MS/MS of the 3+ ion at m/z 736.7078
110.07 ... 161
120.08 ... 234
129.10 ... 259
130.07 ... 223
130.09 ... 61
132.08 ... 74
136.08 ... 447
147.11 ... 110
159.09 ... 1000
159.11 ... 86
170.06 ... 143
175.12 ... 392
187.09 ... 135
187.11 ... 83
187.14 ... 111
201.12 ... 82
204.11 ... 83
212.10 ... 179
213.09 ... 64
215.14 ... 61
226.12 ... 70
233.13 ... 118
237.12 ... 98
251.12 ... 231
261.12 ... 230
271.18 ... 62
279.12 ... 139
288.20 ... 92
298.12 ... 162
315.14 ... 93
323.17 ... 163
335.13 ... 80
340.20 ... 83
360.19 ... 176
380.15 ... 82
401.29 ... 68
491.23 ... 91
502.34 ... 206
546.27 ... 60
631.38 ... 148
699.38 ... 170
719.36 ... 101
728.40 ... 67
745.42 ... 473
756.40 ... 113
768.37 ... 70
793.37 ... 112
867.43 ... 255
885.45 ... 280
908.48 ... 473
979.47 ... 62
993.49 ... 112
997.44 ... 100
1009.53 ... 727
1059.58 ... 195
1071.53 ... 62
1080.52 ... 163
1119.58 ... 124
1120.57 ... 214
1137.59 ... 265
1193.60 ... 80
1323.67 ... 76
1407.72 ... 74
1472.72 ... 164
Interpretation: EGPNKPYVWQTYNETLLR (secure)
Precursor mass error: +0.2 ppm
Observed mass: 2207.102 Da
Annotation:
175.12  y1
288.20  y2
401.29  y3
502.34  y4
631.38  y5
745.42  y6
908.48  y7
1009.53  y8
1137.59  y9
1323.67  y10
885.45  b8
1071.53  b9
271.18  y2-NH3
728.40  y6-NH3
1119.58  y9-H2O
1120.57  y9-NH3
380.15  b4-H2O
768.37  b7-H2O
867.43  b8-H2O
187.14  int TL-CO
212.10  int PN
215.14  int TL
233.13  int PY-CO
261.12  int PY
340.20  int PNK
360.19  int PYV
546.27  int PYVW
699.38  int PNKPYV
136.08  immonium Y
159.09  immonium W

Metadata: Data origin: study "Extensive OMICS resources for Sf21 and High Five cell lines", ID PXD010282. The study covers Spodoptera frugiperda and Trichoplusia ni. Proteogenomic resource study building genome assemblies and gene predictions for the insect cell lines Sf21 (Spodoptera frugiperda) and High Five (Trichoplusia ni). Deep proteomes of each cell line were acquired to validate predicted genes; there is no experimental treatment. Recorded for this sample: strain: Sf21; material: cells; extract: tryptic peptides, high pH reversed-phase prefractionated; method: MaxQuant Andromeda peak list, HCD FTMS. Digestion of the proteins employed trypsin. Multiply charged fragments may be listed at their singly charged m/z, since the data were charge-deconvoluted.